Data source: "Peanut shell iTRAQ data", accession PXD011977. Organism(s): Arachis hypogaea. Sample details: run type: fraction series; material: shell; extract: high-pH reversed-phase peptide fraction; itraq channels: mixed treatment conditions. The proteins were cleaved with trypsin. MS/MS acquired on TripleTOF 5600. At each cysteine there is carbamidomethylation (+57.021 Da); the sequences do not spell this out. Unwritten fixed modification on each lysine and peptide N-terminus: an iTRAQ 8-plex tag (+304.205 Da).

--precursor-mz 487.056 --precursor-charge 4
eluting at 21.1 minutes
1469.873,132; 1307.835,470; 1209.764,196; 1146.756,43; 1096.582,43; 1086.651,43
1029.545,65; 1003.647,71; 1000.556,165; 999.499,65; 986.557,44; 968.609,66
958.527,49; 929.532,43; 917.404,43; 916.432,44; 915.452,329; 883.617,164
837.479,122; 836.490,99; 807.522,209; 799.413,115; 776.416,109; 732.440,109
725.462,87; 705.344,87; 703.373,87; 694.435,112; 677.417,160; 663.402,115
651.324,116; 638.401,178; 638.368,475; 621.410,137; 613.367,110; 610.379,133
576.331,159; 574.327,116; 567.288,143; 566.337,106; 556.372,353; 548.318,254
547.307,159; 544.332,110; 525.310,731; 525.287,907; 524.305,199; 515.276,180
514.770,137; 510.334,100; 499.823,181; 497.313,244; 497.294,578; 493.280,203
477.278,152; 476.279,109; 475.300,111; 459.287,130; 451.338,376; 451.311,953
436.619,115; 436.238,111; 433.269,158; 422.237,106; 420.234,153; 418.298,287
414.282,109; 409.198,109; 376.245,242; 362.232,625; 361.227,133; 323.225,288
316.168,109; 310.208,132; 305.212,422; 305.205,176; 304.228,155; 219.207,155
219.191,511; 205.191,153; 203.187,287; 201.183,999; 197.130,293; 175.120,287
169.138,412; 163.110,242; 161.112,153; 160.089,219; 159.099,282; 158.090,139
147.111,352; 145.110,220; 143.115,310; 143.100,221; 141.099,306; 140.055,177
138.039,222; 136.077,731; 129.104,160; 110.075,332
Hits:
* GYLPVLDKK, probability 99%
Modified residues: only the fixed ones
Chemical formula: C70[13C]21H153N20[15N]3O22
Intensity explained: 28%
Stretches of unproven order: P4-V5
Fragment assignments: Y immonium at 136.08, cleaved tag at 305.21, int. LPV at 310.21, b1 at 362.23, y6+++ at 436.62, y1 at 451.31, a2 at 497.29, y3++ at 499.82, b2 at 525.29, y4++ at 556.37, a3 at 610.38, b3 at 638.37, y2 at 883.62, y6 at 1307.84